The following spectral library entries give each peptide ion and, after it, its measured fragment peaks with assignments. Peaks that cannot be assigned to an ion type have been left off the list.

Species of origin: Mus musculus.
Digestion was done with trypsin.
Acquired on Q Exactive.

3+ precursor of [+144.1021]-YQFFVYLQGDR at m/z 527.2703
{120.081, 100} [imm. F]
{583.300, 90} [b3]
{136.076, 83} [imm. Y]
{751.373, 60} [y6]
{730.369, 58} [b4]
{475.226, 58} [y4]
{588.310, 52} [y5]
{436.231, 50} [b2]
{175.119, 38} [y1]
{145.108, 35} [tag ion]
{555.305, 31} [a3]
{702.374, 27} [a4]
{829.436, 27} [b5]
{347.167, 27} [y3]
{458.198, 19} [y4-NH3]
{850.442, 14} [y7]
{308.172, 14} [b1]
Chance of being right: 99%

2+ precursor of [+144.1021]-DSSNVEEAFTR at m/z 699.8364
{175.119, 100} [y1]
{145.109, 74} [tag ion]
{1139.531, 38} [y10]
{548.243, 38} [b4]
{260.136, 33} [b1]
{494.272, 32} [y4]
{752.358, 27} [y6]
{623.316, 25} [y5]
{158.092, 22} [y1-NH3]
{647.313, 20} [b5]
{1052.496, 16} [y9]
{776.355, 16} [b6]
{965.470, 15} [y8]
{905.396, 15} [b7]
{851.427, 14} [y7]
{120.081, 14} [imm. F]
{112.087, 13} [imm. R-NH3]
Chance of being right: 99%

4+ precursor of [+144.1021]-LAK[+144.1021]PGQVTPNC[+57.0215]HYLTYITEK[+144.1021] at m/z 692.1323
{110.071, 100} [imm. H]
{521.305, 75} [y3]
{542.342, 61} [b8^2]
{291.215, 58} [y1]
{442.284, 39} [b6^2]
{898.500, 38} [y6]
{634.389, 36} [y4]
{647.890, 35} [b10^2]
{136.076, 35} [imm. Y]
{601.428, 30} [b3]
{491.818, 30} [b7^2]
{420.257, 29} [y2]
{797.453, 28} [y5]
{1083.677, 27} [b8]
{212.103, 25} [int. PN]
{727.905, 24} [b11^2]
{1011.585, 22} [y7]
{145.108, 22} [tag ion]
{533.339, 21} [b8-H2O^2]
{372.133, 17} [int. PNC[+57.0215]]
{883.561, 15} [b6]
{133.043, 15} [imm. C(cam)]
{982.630, 15} [b7]
{531.293, 15} [b12^3]
{258.193, 13} [b1]
{585.647, 12} [b13^3]
{301.217, 12} [b3^2]
{1065.668, 11} [b8-H2O]
Chance of being right: 99%